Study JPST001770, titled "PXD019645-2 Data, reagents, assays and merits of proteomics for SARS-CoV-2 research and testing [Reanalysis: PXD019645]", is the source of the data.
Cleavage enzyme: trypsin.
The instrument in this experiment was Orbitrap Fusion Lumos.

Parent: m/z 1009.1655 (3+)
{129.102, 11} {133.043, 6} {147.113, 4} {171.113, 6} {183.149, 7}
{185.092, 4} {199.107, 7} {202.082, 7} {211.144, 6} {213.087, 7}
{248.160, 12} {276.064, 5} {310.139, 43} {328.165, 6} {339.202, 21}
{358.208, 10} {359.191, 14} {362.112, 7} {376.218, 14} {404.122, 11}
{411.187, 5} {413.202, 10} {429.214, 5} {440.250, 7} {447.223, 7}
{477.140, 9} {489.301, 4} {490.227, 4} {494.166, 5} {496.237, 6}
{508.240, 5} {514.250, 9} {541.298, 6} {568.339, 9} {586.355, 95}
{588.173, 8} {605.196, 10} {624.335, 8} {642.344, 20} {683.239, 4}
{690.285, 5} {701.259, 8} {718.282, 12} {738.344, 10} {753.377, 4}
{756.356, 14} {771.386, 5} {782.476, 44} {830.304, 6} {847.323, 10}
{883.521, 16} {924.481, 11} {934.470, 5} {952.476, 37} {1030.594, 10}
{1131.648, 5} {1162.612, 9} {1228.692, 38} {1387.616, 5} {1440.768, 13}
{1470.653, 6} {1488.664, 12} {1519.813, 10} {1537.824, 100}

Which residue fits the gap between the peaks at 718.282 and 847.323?
Peak-to-peak difference 129.041; matches glutamate (E), residue mass 129.043.

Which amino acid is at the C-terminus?
The residue is lysine (K).

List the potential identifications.
1) SNC(+57.02)DQLEKPSVETPPDPTFTPVPIQTK	0.99

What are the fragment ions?
- 129.102: y1-18
- 133.043: immonium C(cam)
- 147.113: y1
- 171.113: int. TP-28
- 183.149: int. PI-28
- 185.092: int. PS
- 199.107: int. TP
- 202.082: b2
- 211.144: int. PI
- 213.087: int. PD
- 248.160: y2
- 276.064: int. C(+57.02)D
- 310.139: int. PPD
- 339.202: int. PIQ
- 358.208: y3-18
- 359.191: y3-17
- 362.112: b3
- 376.218: y3
- 404.122: int. C(+57.02)DQ
- 411.187: int. TPPD
- 413.202: int. PSVE
- 440.250: int. PIQT
- 447.223: int. PTFT
- 477.140: b4
- 489.301: y4
- 508.240: int. PPDPT
- 514.250: int. PSVET
- 568.339: y5-18
- 586.355: y5
- 588.173: b5-17
- 605.196: b5
- 690.285: a6
- 701.259: b6-17
- 718.282: b6
- 782.476: y7
- 830.304: b7-17
- 847.323: b7
- 883.521: y8
- 1030.594: y9
- 1131.648: y10
- 1228.692: y11
- 1387.616: b12
- 1440.768: y13
- 1470.653: b13-18
- 1488.664: b13
- 1519.813: y14-18
- 1537.824: y14

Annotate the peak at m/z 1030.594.
The peak at m/z 1030.594 is assigned to y9, which represents the last 9 residues (FTPVPIQTK), charge 1+.